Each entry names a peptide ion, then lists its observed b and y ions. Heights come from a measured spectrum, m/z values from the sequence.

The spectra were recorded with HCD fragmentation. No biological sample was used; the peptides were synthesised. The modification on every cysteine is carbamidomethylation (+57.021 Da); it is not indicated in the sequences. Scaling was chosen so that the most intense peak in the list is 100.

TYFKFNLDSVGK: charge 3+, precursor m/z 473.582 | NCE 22
204.134 = 2 <y2>
265.118 = 12 <b2>
390.235 = 4 <y4>
440.232 = 2 <y8++>
504.280 = 6 <y9++>
505.262 = 7 <y5>
577.814 = 100 <y10++>
618.346 = 2 <y6>
659.346 = 18 <y11++>
732.389 = 2 <y7>
801.393 = 2 <b6>
879.457 = 9 <y8>

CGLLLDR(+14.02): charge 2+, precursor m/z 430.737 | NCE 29
189.135 = 26 <y1>
218.059 = 51 <b2>
304.162 = 16 <y2>
331.143 = 55 <b3>
417.246 = 67 <y3>
444.228 = 3 <b4>
530.330 = 100 <y4>
643.414 = 46 <y5>
700.435 = 44 <y6>

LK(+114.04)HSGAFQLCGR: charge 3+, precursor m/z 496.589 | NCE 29
175.119 = 10 <y1>
196.589 = 2 <y3++>
232.140 = 13 <y2>
253.131 = 6 <y4++>
319.174 = 3 <b5++>
354.693 = 9 <b6++>
356.229 = 4 <b2>
390.695 = 3 <y6++>
392.171 = 60 <y3>
428.227 = 15 <b7++>
492.257 = 13 <b8++>
493.288 = 8 <b3>
505.255 = 100 <y4>
566.769 = 8 <y10++>
580.320 = 3 <b4>
633.314 = 55 <y5>
637.342 = 5 <b5>
687.838 = 11 <y11++>
708.379 = 28 <b6>
780.382 = 10 <y6>
855.447 = 15 <b7>
908.441 = 4 <y8>
983.506 = 8 <b8>
995.473 = 6 <y9>

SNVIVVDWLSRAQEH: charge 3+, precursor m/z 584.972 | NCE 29
156.077 = 31 <y1>
202.082 = 100 <b2>
285.119 = 8 <y2>
301.151 = 41 <b3>
413.178 = 2 <y3>
414.235 = 7 <b4>
484.215 = 2 <y4>
513.303 = 2 <b5>
513.759 = 16 <y8++>
571.273 = 16 <y9++>
620.807 = 47 <y10++>
640.316 = 3 <y5>
670.341 = 98 <y11++>
726.883 = 75 <y12++>
776.418 = 25 <y13++>
840.432 = 9 <y7>
1026.512 = 7 <y8>
1141.538 = 12 <y9>
1240.607 = 6 <y10>
1339.675 = 2 <y11>

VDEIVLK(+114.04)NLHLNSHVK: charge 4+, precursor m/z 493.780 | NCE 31
147.113 = 22 <y1>
215.103 = 31 <b2>
246.181 = 9 <y2>
344.145 = 29 <b3>
349.203 = 2 <y6++>
383.240 = 2 <y3>
417.733 = 9 <y7++>
435.246 = 3 <y10+++>
457.229 = 29 <b4>
470.272 = 12 <y4>
472.941 = 15 <y11+++>
505.963 = 11 <y12+++>
531.296 = 25 <y9++>
543.658 = 6 <y13+++>
556.298 = 5 <b5>
569.827 = 3 <b9++>
584.315 = 13 <y5>
625.015 = 3 <y15+++>
652.365 = 78 <y10++>
697.399 = 21 <y6>
708.907 = 100 <y11++>
758.441 = 96 <y12++>
814.983 = 27 <y13++>
834.458 = 15 <y7>
947.542 = 4 <y8>
1061.585 = 10 <y9>

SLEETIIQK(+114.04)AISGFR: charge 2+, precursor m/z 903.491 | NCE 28
175.119 = 12 <y1>
201.123 = 14 <b2>
322.187 = 5 <y2>
330.166 = 13 <b3>
379.209 = 28 <y3>
459.209 = 13 <b4>
466.241 = 64 <y4>
510.783 = 1 <y8++>
560.256 = 24 <b5>
567.325 = 4 <y9++>
579.325 = 28 <y5>
623.867 = 4 <y10++>
650.362 = 47 <y6>
673.340 = 28 <b6>
674.391 = 10 <y11++>
738.912 = 15 <y12++>
786.424 = 17 <b7>
803.433 = 24 <y13++>
859.975 = 2 <y14++>
892.500 = 49 <y7>
914.483 = 7 <b8>
1020.559 = 88 <y8>
1133.643 = 100 <y9>
1156.621 = 12 <b9>
1227.658 = 8 <b10>
1246.727 = 31 <y10>
1340.742 = 15 <b11>
1347.774 = 24 <y11>
1427.774 = 7 <b12>
1476.817 = 8 <y12>
1484.796 = 1 <b13>
1605.859 = 4 <y13>
1631.864 = 3 <b14>

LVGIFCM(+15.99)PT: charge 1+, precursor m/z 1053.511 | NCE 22
217.118 = 1 <y2>
364.154 = 11 <y3>
383.265 = 2 <b4>
524.184 = 32 <y4>
530.334 = 3 <b5>
671.253 = 26 <y5>
690.364 = 16 <b6>
784.337 = 5 <y6>
837.400 = 100 <b7>
841.358 = 28 <y7>
934.453 = 6 <b8>
940.427 = 2 <y8>

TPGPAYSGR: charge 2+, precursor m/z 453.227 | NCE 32
175.119 = 3 <y1>
199.108 = 19 <b2>
232.140 = 2 <y2>
256.129 = 7 <b3>
319.172 = 15 <y3>
325.666 = 62 <y6++>
354.177 = 12 <y7++>
402.704 = 65 <y8++>
482.236 = 31 <y4>
553.273 = 36 <y5>
650.326 = 47 <y6>
707.347 = 100 <y7>
804.400 = 9 <y8>

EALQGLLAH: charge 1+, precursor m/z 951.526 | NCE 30
156.077 = 100 <y1>
201.087 = 23 <b2>
227.114 = 85 <y2>
314.171 = 33 <b3>
340.198 = 75 <y3>
453.282 = 27 <y4>
499.251 = 45 <b5>
510.303 = 84 <y5>
612.335 = 63 <b6>
725.419 = 25 <b7>
751.446 = 19 <y7>
796.456 = 29 <b8>

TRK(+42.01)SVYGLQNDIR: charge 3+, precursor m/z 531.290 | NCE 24
175.119 = 10 <y1>
258.150 = 4 <b4++>
288.203 = 29 <y2>
307.685 = 8 <b5++>
323.169 = 14 <y5++>
379.711 = 12 <y6++>
389.216 = 10 <b6++>
403.230 = 8 <y3>
408.222 = 6 <y7++>
417.727 = 15 <b7++>
428.262 = 3 <b3>
474.269 = 21 <b8++>
489.754 = 24 <y8++>
515.294 = 11 <b4>
517.273 = 56 <y4>
538.298 = 7 <b9++>
614.362 = 56 <b5>
645.331 = 100 <y5>
652.833 = 4 <b11++>
758.416 = 17 <y6>
777.425 = 30 <b6>
815.437 = 58 <y7>
834.447 = 64 <b7>
947.531 = 26 <b8>
978.500 = 26 <y8>

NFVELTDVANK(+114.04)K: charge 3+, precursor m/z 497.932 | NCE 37
147.113 = 20 <y1>
262.119 = 52 <b2>
361.187 = 37 <b3>
389.251 = 75 <y2>
490.230 = 25 <b4>
503.294 = 41 <y3>
574.331 = 100 <y4>
603.314 = 9 <b5>
673.399 = 28 <y5>
788.426 = 28 <y6>
889.474 = 25 <y7>
1002.558 = 6 <y8>

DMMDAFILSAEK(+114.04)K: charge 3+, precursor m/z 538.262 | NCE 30
147.113 = 7 <y1>
247.075 = 33 <b2>
295.169 = 1 <y4++>
338.685 = 6 <y5++>
378.115 = 4 <b3>
389.251 = 20 <y2>
395.227 = 7 <y6++>
493.142 = 4 <b4>
518.293 = 15 <y3>
525.303 = 2 <y8++>
560.822 = 2 <y9++>
564.179 = 12 <b5>
589.330 = 32 <y4>
618.335 = 2 <y10++>
676.362 = 100 <y5>
683.855 = 7 <y11++>
711.248 = 23 <b6>
789.446 = 67 <y6>
824.332 = 8 <b7>
902.531 = 18 <y7>
1049.599 = 5 <y8>
1120.636 = 2 <y9>
1235.663 = 1 <y10>

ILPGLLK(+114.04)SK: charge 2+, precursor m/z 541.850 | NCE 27
227.175 = 7 <b2>
428.766 = 100 <y7++>
476.283 = 2 <y3>
485.308 = 3 <y8++>
589.367 = 2 <y4>
702.451 = 1 <y5>
759.472 = 3 <y6>
856.525 = 21 <y7>

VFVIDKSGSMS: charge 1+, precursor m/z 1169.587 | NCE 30
247.144 = 88 <b2>
346.213 = 100 <b3>
459.297 = 15 <b4>
468.176 = 3 <y5>
574.324 = 19 <b5>
596.271 = 41 <y6>
702.419 = 8 <b6>
711.298 = 31 <y7>
789.451 = 31 <b7>
824.382 = 18 <y8>
846.472 = 10 <b8>
923.450 = 6 <y9>
933.504 = 11 <b9>
1064.544 = 8 <b10>